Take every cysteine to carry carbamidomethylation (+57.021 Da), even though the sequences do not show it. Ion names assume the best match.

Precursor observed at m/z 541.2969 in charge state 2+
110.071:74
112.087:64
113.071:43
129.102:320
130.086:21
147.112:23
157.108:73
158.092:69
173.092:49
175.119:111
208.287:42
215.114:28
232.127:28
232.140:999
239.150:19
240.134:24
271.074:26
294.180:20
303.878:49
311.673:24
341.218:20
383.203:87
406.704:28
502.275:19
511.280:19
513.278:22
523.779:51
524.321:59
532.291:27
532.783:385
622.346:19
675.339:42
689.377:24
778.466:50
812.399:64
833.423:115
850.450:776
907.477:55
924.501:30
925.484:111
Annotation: 175.12 is y1 +R | 232.14 is y2 +G | 675.34 is y6 | 812.40 is y7 +H | 406.70 is y7++ | 925.48 is y8 +L | 622.35 is b5 | 311.67 is b5++ | 850.45 is b7 +LD | 907.48 is b8 +G | 157.11 is y1-H2O | 158.09 is y1-NH3 | 215.11 is y2-NH3 | 833.42 is b7-NH3 | 532.29 is prec-H2O++ | 532.78 is prec-NH3++ | 110.07 is H immonium | 112.09 is R-NH3 immonium
Leading candidate: RLHQSLDGR, probability 99%
Mods: none
Calculated mass: 1080.5788 Da
Explained intensity: 75%
Protein match: EMILIN-3 (EMILIN3, Q9NT22)
Position in protein: 350-358
Measured neutral mass: 1080.579 Da

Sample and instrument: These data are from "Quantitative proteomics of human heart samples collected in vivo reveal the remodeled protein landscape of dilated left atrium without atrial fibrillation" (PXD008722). The sample derives from Homo sapiens. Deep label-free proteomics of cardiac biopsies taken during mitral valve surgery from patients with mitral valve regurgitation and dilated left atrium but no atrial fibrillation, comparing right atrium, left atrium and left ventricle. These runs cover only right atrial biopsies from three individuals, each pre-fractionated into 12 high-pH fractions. Enzyme used for proteolysis: trypsin. Tandem mass spectra were obtained on Q Exactive by means of HCD fragmentation.